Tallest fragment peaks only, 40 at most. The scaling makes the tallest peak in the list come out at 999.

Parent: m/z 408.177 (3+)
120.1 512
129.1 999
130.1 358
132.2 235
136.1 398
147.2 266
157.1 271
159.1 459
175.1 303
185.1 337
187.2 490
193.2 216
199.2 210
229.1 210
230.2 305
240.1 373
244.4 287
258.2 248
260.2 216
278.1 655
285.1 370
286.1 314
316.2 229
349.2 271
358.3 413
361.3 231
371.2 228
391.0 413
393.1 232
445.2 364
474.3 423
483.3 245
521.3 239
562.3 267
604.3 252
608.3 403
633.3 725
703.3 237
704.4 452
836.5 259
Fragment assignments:
m/z 157.1: y1-H2O
m/z 159.1: imm. W
m/z 175.1: y1
m/z 230.2: a2
m/z 240.1: b2-H2O
m/z 258.2: b2
m/z 260.2: y2-H2O
m/z 278.1: y2
m/z 361.3: y6++
m/z 393.1: y3
m/z 483.3: y8++
m/z 521.3: y4
m/z 703.3: y6-H2O
m/z 836.5: y7
Interpretation: AWEDAEKDCR
How sure: 99%
Could also be: -
Modified residues: none
Calculated monoisotopic mass: 1221.5084 Da
Matched intensity: 31%
Bond coverage: 7 of 9
Protein: Neurocan core protein (NCAN, O14594)
Residues: 1108-1117
Protein's organism: Homo sapiens

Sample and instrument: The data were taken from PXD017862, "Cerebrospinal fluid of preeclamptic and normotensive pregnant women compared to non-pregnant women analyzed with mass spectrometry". Derived from Homo sapiens. Conditions of this sample: material: cerebrospinal fluid. Protease used: trypsin. The spectra come from Orbitrap Fusion Lumos, and fragmentation was by HCD. Fragment masses are of low resolution, good to about 0.5 m/z.